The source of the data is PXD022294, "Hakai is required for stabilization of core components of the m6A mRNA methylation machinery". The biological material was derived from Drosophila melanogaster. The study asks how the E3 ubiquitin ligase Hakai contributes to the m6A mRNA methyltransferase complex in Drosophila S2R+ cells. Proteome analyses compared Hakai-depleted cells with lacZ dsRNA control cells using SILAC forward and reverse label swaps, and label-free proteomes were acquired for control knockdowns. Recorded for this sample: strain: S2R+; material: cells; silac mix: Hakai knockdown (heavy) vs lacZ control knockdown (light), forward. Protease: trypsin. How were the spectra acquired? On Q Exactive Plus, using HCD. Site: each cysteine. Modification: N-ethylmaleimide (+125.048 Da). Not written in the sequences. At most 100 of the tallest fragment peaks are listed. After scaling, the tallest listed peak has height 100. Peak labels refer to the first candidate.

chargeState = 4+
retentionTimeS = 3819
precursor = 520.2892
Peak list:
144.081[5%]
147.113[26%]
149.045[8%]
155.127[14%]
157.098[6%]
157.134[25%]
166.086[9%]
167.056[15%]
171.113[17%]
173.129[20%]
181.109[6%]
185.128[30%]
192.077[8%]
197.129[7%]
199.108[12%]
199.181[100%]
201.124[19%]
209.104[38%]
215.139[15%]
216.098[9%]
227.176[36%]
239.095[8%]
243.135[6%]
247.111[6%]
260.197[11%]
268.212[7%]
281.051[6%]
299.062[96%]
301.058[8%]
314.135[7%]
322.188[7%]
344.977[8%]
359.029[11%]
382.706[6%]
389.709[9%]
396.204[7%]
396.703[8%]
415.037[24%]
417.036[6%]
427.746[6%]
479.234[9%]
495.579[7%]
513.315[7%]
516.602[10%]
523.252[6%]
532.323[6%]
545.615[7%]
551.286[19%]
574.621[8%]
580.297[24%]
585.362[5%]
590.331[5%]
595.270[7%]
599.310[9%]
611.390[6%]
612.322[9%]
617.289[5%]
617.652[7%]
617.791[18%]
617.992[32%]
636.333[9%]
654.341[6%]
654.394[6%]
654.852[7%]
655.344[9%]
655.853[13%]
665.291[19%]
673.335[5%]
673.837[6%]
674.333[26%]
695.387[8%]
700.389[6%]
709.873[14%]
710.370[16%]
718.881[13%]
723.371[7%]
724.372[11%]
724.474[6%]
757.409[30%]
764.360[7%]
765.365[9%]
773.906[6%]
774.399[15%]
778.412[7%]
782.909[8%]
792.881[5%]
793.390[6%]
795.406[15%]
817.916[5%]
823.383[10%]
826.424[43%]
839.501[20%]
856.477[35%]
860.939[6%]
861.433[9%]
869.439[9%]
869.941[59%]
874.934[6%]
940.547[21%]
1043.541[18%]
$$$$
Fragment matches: y1 = 155.127, y2 = 268.212, y4 = 532.323, y5 = 695.387, y8 = 1043.541, y9++ = 590.331, y10++ = 654.852, y11++ = 718.881, y12++ = 782.909, y13++ = 826.424, y13+++ = 551.286, y14++ = 869.941, y14+++ = 580.297, y15+++ = 617.992, b2 = 227.176, b13++ = 773.906, y11-H2O++ = 709.873, y11-NH3++ = 710.370, y12-NH3++ = 774.399, y13-NH3++ = 817.916, y14-H2O++ = 860.939, y14-NH3++ = 861.433, a2 = 199.181
Putative peptide: LLLSSQQEK(+8)PNHYTYLK(+8), 99%
Mods: a heavy SILAC label on K9 and a heavy SILAC label on K17
Molecular formula: C82[13C]12H148N20[15N]4O28
Bond coverage: 12 of 16
Source protein: RING finger protein unkempt (unk, Q86B79)
Position in protein: 9-25
Protein's organism: Drosophila melanogaster
Residues whose order the peaks leave open: P10-H12, T14-Y15